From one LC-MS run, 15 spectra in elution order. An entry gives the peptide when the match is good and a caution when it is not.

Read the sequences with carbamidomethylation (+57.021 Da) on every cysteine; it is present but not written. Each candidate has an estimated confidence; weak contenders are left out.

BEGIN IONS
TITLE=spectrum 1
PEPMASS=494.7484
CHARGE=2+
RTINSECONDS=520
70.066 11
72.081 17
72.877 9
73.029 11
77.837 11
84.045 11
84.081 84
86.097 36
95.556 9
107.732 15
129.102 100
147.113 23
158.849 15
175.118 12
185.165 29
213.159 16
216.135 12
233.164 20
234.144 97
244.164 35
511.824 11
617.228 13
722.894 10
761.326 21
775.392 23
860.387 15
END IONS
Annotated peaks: no ion series assigned
What it could be: unassigned
Measured neutral mass: 987.482 Da

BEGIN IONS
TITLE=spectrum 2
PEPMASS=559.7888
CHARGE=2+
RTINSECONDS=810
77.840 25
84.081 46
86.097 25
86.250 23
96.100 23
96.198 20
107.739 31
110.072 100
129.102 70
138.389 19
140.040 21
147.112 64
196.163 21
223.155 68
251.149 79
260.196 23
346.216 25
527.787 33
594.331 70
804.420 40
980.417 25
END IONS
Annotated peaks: no ion series assigned
What it could be: unassigned
Measured neutral mass: 1117.563 Da

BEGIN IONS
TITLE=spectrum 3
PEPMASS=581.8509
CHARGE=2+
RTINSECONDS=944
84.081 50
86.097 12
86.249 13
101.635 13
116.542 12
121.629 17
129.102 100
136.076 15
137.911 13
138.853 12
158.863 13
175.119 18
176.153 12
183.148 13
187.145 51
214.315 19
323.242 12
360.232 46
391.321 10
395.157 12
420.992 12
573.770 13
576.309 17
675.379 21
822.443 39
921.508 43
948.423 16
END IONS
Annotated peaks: no ion series assigned
What it could be: no confident match
Measured neutral mass: 1161.687 Da

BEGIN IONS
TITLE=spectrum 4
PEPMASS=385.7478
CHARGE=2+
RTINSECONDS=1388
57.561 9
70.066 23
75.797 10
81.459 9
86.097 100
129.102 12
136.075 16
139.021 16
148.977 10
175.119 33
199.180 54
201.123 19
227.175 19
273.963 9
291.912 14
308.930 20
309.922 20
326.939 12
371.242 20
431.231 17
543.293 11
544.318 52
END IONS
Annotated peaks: no ion series assigned
What it could be: unassigned
Measured neutral mass: 769.481 Da

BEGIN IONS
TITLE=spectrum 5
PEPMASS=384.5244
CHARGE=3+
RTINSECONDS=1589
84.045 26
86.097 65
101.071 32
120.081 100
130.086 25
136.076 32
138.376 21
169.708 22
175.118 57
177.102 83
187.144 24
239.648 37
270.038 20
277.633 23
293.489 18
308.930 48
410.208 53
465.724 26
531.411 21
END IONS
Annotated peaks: E-H2O immonium = 84.045; Q immonium = 101.071; F immonium = 120.081; y1 = 175.118; a2 = 177.102; y3++ = 239.648; y6++ = 410.208; y7-NH3++ = 465.724
What it could be:
1) GFQPEDFRR - possible, 55%
2) something unlisted - possible, 45%
Measured neutral mass: 1150.551 Da

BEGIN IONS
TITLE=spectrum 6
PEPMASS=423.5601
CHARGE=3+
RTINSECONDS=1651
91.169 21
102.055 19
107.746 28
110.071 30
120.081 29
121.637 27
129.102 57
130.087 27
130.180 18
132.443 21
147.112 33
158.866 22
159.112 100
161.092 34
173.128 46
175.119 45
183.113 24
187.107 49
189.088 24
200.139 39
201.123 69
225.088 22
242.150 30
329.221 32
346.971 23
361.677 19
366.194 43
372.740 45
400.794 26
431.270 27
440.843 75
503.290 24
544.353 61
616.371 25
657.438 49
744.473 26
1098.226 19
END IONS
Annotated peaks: no ion series assigned
What it could be: none found
Measured neutral mass: 1267.658 Da

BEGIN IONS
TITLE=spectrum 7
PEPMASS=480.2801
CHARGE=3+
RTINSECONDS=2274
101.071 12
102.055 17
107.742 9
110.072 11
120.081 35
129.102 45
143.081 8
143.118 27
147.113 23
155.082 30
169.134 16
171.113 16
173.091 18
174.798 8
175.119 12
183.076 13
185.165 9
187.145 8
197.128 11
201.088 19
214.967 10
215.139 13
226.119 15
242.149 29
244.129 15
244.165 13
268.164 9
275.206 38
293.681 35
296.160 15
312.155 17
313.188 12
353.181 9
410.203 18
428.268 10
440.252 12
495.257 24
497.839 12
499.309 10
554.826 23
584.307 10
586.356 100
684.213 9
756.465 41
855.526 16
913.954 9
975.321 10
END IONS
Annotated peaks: no ion series assigned
What it could be: unknown
Measured neutral mass: 1437.818 Da

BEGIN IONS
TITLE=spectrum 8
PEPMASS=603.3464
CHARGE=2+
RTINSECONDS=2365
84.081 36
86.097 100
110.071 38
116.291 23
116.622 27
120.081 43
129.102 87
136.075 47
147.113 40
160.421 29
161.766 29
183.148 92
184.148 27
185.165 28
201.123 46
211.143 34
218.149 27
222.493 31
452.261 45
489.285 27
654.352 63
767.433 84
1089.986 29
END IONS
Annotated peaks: K-NH3 immonium = 84.081; L/I immonium = 86.097; H immonium = 110.071; y1-H2O = 129.102; y1 = 147.113; int. LP-CO = 183.148; a2 = 201.123; int. LP = 211.143; y2 = 218.149; y4 = 452.261; y9++ = 489.285; y6 = 654.352; y7 = 767.433
What it could be:
1) DLPIITTPHAK - probable, 95%
Calculated monoisotopic mass: 1204.6816 Da
Matched intensity: 70%
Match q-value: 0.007
Measured neutral mass: 1204.678 Da

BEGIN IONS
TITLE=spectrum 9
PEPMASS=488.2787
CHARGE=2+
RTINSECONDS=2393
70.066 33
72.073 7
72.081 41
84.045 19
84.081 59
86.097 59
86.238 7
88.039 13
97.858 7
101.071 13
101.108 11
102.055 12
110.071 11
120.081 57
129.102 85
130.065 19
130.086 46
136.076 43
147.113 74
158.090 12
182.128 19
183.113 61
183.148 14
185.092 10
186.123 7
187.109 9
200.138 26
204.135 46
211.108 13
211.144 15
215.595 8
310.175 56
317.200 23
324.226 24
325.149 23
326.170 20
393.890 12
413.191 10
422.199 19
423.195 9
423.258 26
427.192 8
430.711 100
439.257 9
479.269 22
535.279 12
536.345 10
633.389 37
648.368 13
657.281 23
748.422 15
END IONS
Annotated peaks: P immonium = 70.066; V immonium = 72.081; Q-NH3 immonium = 84.045; K-NH3 immonium = 84.081; L/I immonium = 86.097; D immonium = 88.039; a1 = 101.071; K immonium = 101.108; y1-H2O = 129.102; y1-NH3 = 130.086; Y immonium = 136.076; y1 = 147.113; int. PL-CO = 183.148; a2 = 200.138; b2-NH3 = 211.108; int. PL = 211.144; y2 = 310.175; y5++ = 317.200; int. PLL = 324.226; b3-H2O = 325.149; int. DPL = 326.170; b4-H2O = 422.199; y3 = 423.258; int. DPLL = 439.257; p-H2O++ = 479.269; b5-H2O = 535.279; y4 = 536.345; y5 = 633.389; b6-H2O = 648.368; y6 = 748.422
What it could be:
1) QVDPLLYK - confident, 98%
Calculated monoisotopic mass: 974.5437 Da
Matched intensity: 66%
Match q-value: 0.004
Measured neutral mass: 974.543 Da

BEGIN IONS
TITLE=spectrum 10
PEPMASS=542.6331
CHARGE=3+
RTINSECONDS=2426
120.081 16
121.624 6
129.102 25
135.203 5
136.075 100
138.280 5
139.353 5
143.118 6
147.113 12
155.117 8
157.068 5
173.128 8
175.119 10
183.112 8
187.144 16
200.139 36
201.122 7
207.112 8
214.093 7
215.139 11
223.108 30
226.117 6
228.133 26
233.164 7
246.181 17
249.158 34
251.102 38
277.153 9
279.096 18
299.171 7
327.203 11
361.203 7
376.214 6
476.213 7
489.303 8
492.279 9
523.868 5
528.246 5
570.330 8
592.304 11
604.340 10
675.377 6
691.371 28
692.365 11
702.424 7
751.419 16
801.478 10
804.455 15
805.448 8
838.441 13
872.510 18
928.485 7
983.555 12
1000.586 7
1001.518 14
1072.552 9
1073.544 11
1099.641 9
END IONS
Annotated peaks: y1-H2O = 129.102; Y immonium = 136.075; y1 = 147.113; y2 = 246.181; a2 = 249.158; b2 = 277.153; int. VQA = 299.171; y3 = 361.203; y4 = 489.303; y9-NH3++ = 492.279; y12++ = 675.377; y6 = 702.424; y7 = 801.478; y8 = 872.510; y9-NH3 = 983.555; y9 = 1000.586; y10 = 1099.641
What it could be:
1) LYSYVQAVNVKDVK - confident, 99%
Calculated monoisotopic mass: 1624.8825 Da
Matched intensity: 38%
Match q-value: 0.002
Measured neutral mass: 1624.877 Da
Probably mixed in: NIVVQAYSPLAHGTR/3 at m/z 542.63, with y1 = 175.119; b2 = 228.133; b3 = 327.203; y7 = 751.419; y9 = 1001.518; y10 = 1072.552

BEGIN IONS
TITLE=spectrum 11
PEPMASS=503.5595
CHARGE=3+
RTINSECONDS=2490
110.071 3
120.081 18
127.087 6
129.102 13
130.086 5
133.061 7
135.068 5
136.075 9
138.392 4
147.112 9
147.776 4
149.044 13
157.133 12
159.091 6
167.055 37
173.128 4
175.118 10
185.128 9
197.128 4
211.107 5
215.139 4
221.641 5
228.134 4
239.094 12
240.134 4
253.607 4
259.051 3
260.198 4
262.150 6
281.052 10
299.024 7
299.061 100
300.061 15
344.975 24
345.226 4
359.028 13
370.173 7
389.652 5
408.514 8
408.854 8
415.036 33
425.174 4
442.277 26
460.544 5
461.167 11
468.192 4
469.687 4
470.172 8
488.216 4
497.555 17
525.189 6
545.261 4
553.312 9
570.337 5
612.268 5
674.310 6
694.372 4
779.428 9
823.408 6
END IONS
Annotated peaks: no ion series assigned
What it could be: not identified
Measured neutral mass: 1507.657 Da

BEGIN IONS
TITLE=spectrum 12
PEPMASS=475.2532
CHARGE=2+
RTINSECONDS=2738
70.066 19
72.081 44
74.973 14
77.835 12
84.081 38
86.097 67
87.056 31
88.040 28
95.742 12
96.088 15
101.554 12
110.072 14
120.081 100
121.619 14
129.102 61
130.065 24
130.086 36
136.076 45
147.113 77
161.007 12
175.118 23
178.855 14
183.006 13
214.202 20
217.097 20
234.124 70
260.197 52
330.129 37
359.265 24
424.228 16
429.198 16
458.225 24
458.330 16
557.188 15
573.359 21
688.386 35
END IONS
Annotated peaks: V immonium = 72.081; K-NH3 immonium = 84.081; L/I immonium = 86.097; a1 = 87.056; D immonium = 88.040; F immonium = 120.081; y1-H2O = 129.102; y1-NH3 = 130.086; y1 = 147.113; a2 = 234.124; y2 = 260.197; int. DDV = 330.129; y3 = 359.265; int. DDVV = 429.198; y4 = 458.330; y5 = 573.359; y6 = 688.386
What it could be:
1) NFDDVVLK - confident, 98%
Calculated monoisotopic mass: 948.4916 Da
Matched intensity: 69%
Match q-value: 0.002
Measured neutral mass: 948.492 Da

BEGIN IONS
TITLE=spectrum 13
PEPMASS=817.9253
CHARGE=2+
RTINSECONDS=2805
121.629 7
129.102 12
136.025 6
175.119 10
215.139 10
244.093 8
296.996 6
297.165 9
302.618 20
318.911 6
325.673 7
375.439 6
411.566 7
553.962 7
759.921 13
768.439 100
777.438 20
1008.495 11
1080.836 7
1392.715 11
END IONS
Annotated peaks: no ion series assigned
What it could be: not identified
Measured neutral mass: 1633.836 Da

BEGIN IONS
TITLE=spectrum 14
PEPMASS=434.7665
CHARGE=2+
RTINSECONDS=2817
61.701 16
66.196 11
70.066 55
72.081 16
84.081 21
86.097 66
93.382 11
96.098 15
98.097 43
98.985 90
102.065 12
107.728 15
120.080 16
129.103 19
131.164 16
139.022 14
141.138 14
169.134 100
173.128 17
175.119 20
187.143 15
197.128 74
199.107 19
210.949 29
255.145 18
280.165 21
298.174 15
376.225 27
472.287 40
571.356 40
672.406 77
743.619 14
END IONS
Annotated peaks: no ion series assigned
What it could be: not identified
Measured neutral mass: 867.518 Da

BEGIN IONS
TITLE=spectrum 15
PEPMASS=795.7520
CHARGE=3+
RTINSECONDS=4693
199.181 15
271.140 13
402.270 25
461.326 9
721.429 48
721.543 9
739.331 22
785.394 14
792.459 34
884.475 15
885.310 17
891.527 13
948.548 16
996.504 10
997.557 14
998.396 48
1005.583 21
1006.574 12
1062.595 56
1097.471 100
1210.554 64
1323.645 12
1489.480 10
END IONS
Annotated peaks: no ion series assigned
What it could be: no confident match
Measured neutral mass: 2384.234 Da

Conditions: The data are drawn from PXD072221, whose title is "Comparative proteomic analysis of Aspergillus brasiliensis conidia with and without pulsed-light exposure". In terms of species, the sample is from Aspergillus brasiliensis CBS 101740. Sample conditions: strain: CBS 101740; material: conidia; treatment: pulsed light; dose: 1.24 J/cm2. Peptides were produced with trypsin as the protease. The experiment used Q Exactive HF as its mass spectrometer.